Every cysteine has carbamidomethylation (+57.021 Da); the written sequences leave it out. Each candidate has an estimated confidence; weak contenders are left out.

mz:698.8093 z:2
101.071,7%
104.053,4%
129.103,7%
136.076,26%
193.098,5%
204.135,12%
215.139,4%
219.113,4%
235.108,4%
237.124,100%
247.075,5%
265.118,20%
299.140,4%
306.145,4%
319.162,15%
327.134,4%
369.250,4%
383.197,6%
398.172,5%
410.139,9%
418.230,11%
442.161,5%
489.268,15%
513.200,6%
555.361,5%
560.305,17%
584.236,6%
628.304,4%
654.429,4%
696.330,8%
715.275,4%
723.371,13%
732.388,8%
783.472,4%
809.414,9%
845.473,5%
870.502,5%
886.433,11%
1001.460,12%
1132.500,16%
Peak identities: 204.135 is y2; 319.162 is y3; 418.230 is y4; 489.268 is y5; 560.305 is y6; 723.371 is y7; 886.433 is y8; 1001.460 is y9; 1132.500 is y10; 265.118 is b2; 129.103 is y1-H2O; 237.124 is a2; 235.108 is internal YA; 247.075 is internal MD; 299.140 is internal YY-CO; 306.145 is internal YAA; 327.134 is internal YY; 398.172 is internal YYA; 410.139 is internal YMD; 442.161 is internal DYY; 513.200 is internal DYYA; 104.053 is Imm-M; 136.076 is Imm-Y
Best match: TYMDYYAAVDGK (very high, 99%)
Formula: C63H89N13O21S | Precursor mass error: +1.7 ppm | Bonds covered: 9 of 11 | Precursor neutral mass: 1395.604 Da | Residues whose order the peaks leave open: T1-Y2, G11-K12

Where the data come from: Sample details: organism: Treponema phagedenis; material: cell pellet. The protease used was trypsin. MS used: Q Exactive.